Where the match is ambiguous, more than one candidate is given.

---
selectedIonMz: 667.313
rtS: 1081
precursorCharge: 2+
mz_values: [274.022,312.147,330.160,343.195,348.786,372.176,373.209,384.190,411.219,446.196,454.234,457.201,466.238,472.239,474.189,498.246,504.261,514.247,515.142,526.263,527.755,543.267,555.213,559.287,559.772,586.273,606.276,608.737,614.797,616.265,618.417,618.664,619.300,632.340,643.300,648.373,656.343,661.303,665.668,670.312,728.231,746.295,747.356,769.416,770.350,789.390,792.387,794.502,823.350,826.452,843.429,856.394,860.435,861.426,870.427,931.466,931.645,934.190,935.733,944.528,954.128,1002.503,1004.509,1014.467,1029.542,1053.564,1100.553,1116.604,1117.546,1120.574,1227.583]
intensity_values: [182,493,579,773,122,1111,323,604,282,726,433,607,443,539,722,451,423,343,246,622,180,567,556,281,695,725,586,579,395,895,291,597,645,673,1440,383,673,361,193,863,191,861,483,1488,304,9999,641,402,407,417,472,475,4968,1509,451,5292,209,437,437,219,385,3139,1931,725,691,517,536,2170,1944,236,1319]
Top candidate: SEWALQDTQQK
Match confidence: 0.98
PTMs: none
Formula: C57H88N16O21
Calculated mass: 1332.6310 Da
Bond coverage: 6 of 10
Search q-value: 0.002
Taxon: Periconia digitata
Neutral mass: 1332.611 Da
Residues whose order the peaks leave open: S1-E2, T8-K11
Annotation: 446.196 [a4], 466.238 [y8^2], 474.189 [b4], 504.261 [y4], 559.287 [y9^2], 614.797 [y10-H2O^2], 619.300 [y5], 747.356 [y6], 843.429 [y7-NH3], 860.435 [y7], 931.466 [y8], 1100.553 [y9-NH3], 1117.546 [y9]

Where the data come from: The sample material stems from Periconia digitata. Sample conditions: strain: Y3 (CNCM I-4278); material: mycelium. Digestion protease: trypsin. Spectrometer: timsTOF Pro.